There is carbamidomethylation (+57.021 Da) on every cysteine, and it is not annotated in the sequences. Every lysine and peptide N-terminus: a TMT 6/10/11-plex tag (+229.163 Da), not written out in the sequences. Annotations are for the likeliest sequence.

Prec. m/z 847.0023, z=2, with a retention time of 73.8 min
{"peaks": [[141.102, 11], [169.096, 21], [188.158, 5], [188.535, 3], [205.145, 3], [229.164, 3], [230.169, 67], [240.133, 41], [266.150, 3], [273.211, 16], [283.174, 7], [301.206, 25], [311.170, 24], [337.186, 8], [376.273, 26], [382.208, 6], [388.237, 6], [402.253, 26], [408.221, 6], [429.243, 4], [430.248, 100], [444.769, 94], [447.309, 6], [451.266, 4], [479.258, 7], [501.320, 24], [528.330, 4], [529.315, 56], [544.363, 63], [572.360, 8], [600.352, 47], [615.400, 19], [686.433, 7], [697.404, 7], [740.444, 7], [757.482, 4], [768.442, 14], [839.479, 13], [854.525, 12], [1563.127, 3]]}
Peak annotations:
y(1) +K	376.27
y(2) +A	447.31
y(3) +P	544.36
y(4) +A	615.40
y(5) +A	686.43
y(7) +PA	854.53
b(1) +A	301.21
b(2) +E	430.25
b(3) +V	529.32
b(4) +A	600.35
b(5) +P	697.40
b(6) +A	768.44
b(7) +A	839.48
y(6)-NH3	740.44
a(1)	273.21
a(2)	402.25
a(3)	501.32
a(4)	572.36
int AP-CO	141.10
int AP	169.10
int APA	240.13
int APAA	311.17
int PAAP	337.19
int PAAPA	408.22
int PAAPAA	479.26
cleaved tag	230.17
Proposed sequence: AEVAPAAPAAAPAK (firm)
Chemical formula: C71[13C]8H131N17[15N]2O21 | Theoretical neutral mass: 1691.9976 Da | Mass error: -4.5 ppm | Share of listed intensity explained: 82% | Backbone bonds with an ion: 12 of 13 | Taxon: Sparus aurata | Measured neutral mass: 1691.990 Da

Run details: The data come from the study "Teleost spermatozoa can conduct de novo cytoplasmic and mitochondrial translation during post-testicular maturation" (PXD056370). Species of origin: Sparus aurata. Cleaved with trypsin. Method used for fragmentation: HCD.